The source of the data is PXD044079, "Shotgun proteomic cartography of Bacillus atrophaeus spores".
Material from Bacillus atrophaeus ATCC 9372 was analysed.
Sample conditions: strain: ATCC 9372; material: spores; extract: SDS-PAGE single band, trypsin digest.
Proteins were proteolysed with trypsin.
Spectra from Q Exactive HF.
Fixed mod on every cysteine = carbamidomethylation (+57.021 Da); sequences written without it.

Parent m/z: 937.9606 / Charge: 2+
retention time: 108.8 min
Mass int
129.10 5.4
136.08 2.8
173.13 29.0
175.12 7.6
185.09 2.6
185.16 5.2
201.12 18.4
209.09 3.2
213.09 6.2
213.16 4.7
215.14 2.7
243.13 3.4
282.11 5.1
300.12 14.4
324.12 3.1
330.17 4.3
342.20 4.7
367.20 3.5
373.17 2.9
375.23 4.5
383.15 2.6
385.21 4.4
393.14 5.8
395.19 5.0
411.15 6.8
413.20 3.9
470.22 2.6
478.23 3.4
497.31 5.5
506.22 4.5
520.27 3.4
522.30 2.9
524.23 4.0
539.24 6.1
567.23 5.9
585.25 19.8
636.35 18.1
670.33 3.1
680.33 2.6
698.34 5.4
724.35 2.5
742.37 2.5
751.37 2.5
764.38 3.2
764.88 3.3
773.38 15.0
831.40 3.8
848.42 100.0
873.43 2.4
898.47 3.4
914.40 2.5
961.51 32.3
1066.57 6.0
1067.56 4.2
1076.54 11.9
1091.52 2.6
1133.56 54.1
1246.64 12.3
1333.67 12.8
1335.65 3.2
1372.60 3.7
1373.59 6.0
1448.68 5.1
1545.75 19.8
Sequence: SIEPDSLGDIPDNFTVR
Conf.: 99%
PTMs: none; Elemental formula: C81H127N21O30; Calculated monoisotopic mass: 1873.9058 Da; Backbone bonds with an ion: 14 of 16; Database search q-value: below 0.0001; From protein: Glycosyltransferase (BATR1942_03760, A0ABM5LVE2); Residues: 260-276; Organism: Bacillus atrophaeus; Observed mass: 1873.907 Da
Labelled peaks:
y7 848.42
y10 1133.56
y8 961.51
a2 173.13
y14 1545.75
internal PDSLGD 585.25
b2 201.12
y5 636.35
y14²⁺ 773.38
internal PDS 300.12
y12 1333.67
y11 1246.64
y9 1076.54
y1 175.12
internal PD 213.09
y13 1448.68
internal PDS-H2O 282.11
y3 375.23
b3 330.17
b5-H2O 524.23
internal PDSL 413.20
y7-NH3 831.40
internal IE 243.13
y14-NH3²⁺ 764.88
y14-H2O²⁺ 764.38
y4 522.30
internal DSLG 373.17
internal IE-CO 215.14
internal PD-CO 185.09
internal PDSLG 470.22
b7-H2O 724.35
b7 742.37
b9 914.40
y6 751.37